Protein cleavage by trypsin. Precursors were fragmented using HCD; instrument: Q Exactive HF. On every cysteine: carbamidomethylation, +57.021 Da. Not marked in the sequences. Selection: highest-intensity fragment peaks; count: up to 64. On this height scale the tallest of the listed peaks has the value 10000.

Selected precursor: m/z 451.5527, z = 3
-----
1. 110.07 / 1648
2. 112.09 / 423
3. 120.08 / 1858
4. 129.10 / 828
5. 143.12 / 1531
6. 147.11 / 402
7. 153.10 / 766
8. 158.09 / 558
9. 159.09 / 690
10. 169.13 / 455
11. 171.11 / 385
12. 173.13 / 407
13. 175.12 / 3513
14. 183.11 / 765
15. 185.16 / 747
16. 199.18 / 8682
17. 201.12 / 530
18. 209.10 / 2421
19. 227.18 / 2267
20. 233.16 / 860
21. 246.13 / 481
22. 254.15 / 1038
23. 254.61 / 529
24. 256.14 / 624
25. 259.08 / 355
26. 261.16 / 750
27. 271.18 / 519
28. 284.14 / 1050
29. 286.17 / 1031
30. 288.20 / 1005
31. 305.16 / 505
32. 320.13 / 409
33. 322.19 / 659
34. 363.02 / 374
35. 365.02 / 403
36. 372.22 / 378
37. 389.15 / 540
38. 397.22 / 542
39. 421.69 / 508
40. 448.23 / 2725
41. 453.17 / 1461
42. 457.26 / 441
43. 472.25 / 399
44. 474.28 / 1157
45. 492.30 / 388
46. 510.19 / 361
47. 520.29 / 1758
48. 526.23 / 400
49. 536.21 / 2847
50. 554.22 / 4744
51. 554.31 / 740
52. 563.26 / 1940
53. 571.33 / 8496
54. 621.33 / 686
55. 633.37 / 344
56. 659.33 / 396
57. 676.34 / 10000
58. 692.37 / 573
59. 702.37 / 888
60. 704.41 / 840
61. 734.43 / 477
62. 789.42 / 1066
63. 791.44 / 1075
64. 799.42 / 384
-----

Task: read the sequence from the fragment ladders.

Converting the precursor at m/z 451.5527 (3+) to neutral mass gives 1351.636 Da.

y ions: C-terminus first, starting mass water plus a proton (19.018):
y1 175.12: +156.10 = R
y2 288.20: +113.08 = L/I
y3 474.28: +186.08 = W
y4 571.33: +97.05 = P
y5 702.37: +131.04 = M
y6 799.42: +97.05 = P
Gap from the last y ion to MH+: 553.22 = a gap (residues unknown)

b series (read from the N-terminus; start 1.007, a proton):
b2 209.10: +208.09 = a gap that may be A + H (this step gives no order)
b4 453.17: +244.07 = a gap that may be D + E, or M(+15.99) + P (this step gives no order)
b5 554.22: +101.05 = T

From these steps alone: {208.09}{244.07}TPMPWLR. L is written for L/I.

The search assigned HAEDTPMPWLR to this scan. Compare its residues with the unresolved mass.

Gap 208.09 -> HA (208.096)
Gap 244.07 -> ED (244.070)
The peptide's calculated mass is 1351.634 Da.

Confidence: confident
Marked peaks: 571.33 y4 | 554.22 b5 | 175.12 y1 | 536.21 b5-H2O | 209.10 b2 | 110.07 imm(H) | 453.17 b4 | 474.28 y3 | 286.17 y4^2+ | 288.20 y2 | 702.37 y5 | 554.31 y4-NH3 | 159.09 imm(W) | 158.09 y1-NH3 | 397.22 int(PWL) | 271.18 y2-NH3 | 457.26 y3-NH3 | 112.09 imm(R-NH3) | 320.13 b3-H2O | 526.23 a5 | 799.42 y6